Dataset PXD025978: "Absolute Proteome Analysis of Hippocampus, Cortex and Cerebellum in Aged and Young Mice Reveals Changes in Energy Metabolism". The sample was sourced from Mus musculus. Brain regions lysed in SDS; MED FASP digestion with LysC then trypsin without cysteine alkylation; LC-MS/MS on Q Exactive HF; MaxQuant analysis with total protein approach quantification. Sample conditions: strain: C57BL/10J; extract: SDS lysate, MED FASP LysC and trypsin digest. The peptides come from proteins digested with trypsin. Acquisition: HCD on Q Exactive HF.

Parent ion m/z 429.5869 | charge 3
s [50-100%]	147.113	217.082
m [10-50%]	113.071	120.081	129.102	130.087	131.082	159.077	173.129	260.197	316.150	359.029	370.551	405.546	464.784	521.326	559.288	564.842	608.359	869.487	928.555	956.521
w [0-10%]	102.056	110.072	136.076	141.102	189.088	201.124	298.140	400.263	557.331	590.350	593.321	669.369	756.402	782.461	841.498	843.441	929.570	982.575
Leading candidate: ASSIEARQAILK, probability 99%
Formula: C55H99N17O18
Error: +2.7 ppm
Matched intensity: 45%
Bonds covered: 8 of 11
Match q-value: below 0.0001
Source protein: Endoplasmic reticulum resident protein 29 (Erp29, P57759)
Taxon: Mus musculus
Stretches of unproven order: A6-Q8, A9-I10
Fragment ions:
m/z 102.06: imm(E)
m/z 129.10: y1-H2O
m/z 130.09: y1-NH3
m/z 131.08: a2
m/z 147.11: y1
m/z 159.08: b2
m/z 260.20: y2
m/z 400.26: y7²⁺
m/z 464.78: y8²⁺
m/z 521.33: y9²⁺
m/z 564.84: y10²⁺
m/z 608.36: y11²⁺
m/z 843.44: b8
m/z 928.56: y8